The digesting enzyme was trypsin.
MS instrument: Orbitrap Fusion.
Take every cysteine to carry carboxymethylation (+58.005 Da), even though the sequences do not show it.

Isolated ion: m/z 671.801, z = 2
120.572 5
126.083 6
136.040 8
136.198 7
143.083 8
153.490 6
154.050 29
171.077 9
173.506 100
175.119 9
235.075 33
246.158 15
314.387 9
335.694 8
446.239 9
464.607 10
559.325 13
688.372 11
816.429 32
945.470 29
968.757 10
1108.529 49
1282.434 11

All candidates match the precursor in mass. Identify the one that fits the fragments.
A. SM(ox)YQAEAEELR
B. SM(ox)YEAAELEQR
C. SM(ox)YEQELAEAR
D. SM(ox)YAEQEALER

Option C, SM(ox)YEQELAEAR.

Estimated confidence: 0.99
What each peak is: 171.077 b(2)-CH4SO; 175.119 y(1); 235.075 b(2); 246.158 y(2); 446.239 y(4); 559.325 y(5); 688.372 y(6); 816.429 y(7); 945.470 y(8); 1108.529 y(9)